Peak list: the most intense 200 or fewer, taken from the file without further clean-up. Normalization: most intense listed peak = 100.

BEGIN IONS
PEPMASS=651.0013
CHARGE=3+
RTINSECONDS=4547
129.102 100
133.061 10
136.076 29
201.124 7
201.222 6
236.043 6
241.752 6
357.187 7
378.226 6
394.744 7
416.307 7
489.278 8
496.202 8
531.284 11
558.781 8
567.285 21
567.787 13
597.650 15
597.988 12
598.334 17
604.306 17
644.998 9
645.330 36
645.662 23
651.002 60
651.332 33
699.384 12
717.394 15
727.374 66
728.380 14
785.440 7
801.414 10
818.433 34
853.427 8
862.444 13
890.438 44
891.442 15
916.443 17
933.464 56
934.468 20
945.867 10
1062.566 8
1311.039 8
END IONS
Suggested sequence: [Acetyl]-ASRLQEYKDTLDRSLN
Match probability: 99%
Chemical formula: C82H135N25O30 | Precursor error: +0.7 ppm | Intensity explained: 75% | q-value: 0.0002 | Organism: Trichoplusia ni | Measured neutral mass: 1949.982 Da
Ion assignments: 133.061 (y1); 136.076 (imm. Y); 201.124 (int. SL); 357.187 (b3); 489.278 (y4); 531.284 (y9++); 567.285 (b9++); 567.787 (b9++ 13C); 598.334 (b5); 604.306 (y5); 644.998 (precursor-H2O+++); 645.330 (precursor-NH3+++); 645.662 (precursor-NH3+++ 13C); 651.002 (precursor+++); 651.332 (precursor+++ 13C); 699.384 (y6-H2O); 717.394 (y6); 727.374 (b6); 728.380 (b6 13C); 801.414 (y7-NH3); 818.433 (y7); 853.427 (b14++); 862.444 (a7); 890.438 (b7); 891.442 (b7 13C); 916.443 (y8-NH3); 933.464 (y8); 934.468 (y8 13C)

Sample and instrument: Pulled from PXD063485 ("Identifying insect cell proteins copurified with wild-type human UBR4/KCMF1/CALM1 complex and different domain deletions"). organism=Trichoplusia ni. Recorded for this sample: strain: High Five cells; material: purified recombinant human UBR4/KCMF1/CALM1 complex with copurified insect proteins; extract: HisTrap affinity and size-exclusion purification. The proteins had been digested by Asp-N. MS/MS on Orbitrap Exploris 480, fragmentation by HCD.